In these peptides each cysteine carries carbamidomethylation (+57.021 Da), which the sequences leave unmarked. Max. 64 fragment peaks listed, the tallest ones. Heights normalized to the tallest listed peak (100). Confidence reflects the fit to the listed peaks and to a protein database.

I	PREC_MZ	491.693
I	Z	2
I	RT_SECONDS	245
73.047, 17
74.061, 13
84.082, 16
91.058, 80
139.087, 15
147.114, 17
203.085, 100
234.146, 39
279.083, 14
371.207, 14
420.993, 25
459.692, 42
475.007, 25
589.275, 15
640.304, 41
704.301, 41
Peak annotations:
ion	m/z
K-NH3 immonium	84.08
y(1)	147.11
y(2)	234.15
b(2)	279.08
y(3)	371.21
precursor-CH4SO^2+	459.69
y(5)	589.28
y(6)-CH4SO	640.30
y(6)	704.30
Proposed peptide: MM[Oxidation]DAM[Oxidation]HSK
Est. probability: 0.50
Alternative assignments: M[Oxidation]MDAM[Oxidation]HSK 0.50
The doubt is over which residue is modified.
Protein: Uncharacterized protein (A0A7M7TCF4); Residues: 600-607; Species: Nasonia vitripennis; Measured neutral mass: 981.371 Da

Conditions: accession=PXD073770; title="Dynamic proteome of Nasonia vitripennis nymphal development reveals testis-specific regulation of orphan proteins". Sample organism: Nasonia vitripennis. enzyme=trypsin. MS instrument: Q Exactive HF.